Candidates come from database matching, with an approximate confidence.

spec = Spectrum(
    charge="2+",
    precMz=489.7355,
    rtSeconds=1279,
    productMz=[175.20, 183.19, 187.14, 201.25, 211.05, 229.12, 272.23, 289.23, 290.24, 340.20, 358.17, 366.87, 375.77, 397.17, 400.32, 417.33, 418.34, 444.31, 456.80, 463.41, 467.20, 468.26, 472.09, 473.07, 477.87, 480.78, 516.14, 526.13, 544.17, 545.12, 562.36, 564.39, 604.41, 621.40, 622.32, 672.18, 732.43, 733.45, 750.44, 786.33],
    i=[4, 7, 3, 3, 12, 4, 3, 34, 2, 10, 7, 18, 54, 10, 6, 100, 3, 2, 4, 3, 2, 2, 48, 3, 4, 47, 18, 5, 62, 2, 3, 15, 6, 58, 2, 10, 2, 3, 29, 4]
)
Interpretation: EVEGFQNR (99%)
Intensity explained: 71%
Bonds covered: 6 of 7
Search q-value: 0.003
Neutral mass: 977.456 Da
Residues whose order the peaks leave open: E1-V2
Annotated peaks: y1 at 175.20; y2 at 289.23; y3 at 417.33; y4 at 564.39; y5 at 621.40; y6 at 750.44; y6^2 at 375.77; b2 at 229.12; b3 at 358.17; b5 at 562.36; y2-NH3 at 272.23; y3-NH3 at 400.32; y5-NH3 at 604.41; y6-H2O at 732.43; y6-NH3 at 733.45; y6-H2O^2 at 366.87; b2-H2O at 211.05; b3-H2O at 340.20; b4-H2O at 397.17; b7-H2O at 786.33; a2 at 201.25; precursor-H2O^2 at 480.78; y3 iso1 at 418.34; y5 iso1 at 622.32

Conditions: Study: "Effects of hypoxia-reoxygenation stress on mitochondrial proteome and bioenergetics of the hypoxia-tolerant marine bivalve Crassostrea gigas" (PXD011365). This sample is of Magallana gigas origin. Sample conditions: material: gill mitochondria. Proteins were cut into peptides with trypsin. Note that fragmentation was by CID. MS2 resolution: low (0.5 m/z tolerance).